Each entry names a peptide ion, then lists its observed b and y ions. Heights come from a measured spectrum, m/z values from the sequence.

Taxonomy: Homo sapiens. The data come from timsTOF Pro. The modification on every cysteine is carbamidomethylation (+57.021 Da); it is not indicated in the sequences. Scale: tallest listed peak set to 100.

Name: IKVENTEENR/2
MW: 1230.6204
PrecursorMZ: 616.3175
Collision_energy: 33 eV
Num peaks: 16
242.186 7 b2
289.162 4 y2
341.255 6 b3
418.204 10 y3
470.297 6 b4
547.247 13 y4
584.340 4 b5
648.295 15 y5
685.388 5 b6
762.338 31 y6
814.430 8 b7
891.380 61 y7
943.473 3 b8
990.449 100 y8
1057.516 4 b9
1118.544 4 y9

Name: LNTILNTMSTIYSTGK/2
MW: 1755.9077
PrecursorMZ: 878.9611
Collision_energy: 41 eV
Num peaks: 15
305.182 54 y3
329.182 51 b3
442.266 51 b4
555.277 40 y5
555.350 63 b5
769.409 58 y7
770.441 90 b7
856.441 7 y8
901.481 34 b8
987.482 51 y9
988.513 16 b9
1088.529 100 y10
1202.572 61 y11
1315.656 48 y12
1365.708 53 b12

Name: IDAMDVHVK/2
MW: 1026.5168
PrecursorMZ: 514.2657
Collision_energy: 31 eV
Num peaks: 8
229.118 70 b2
383.240 37 y3
482.309 61 y4
597.336 57 y5
728.376 66 y6
782.350 52 b7
799.413 100 y7
914.440 79 y8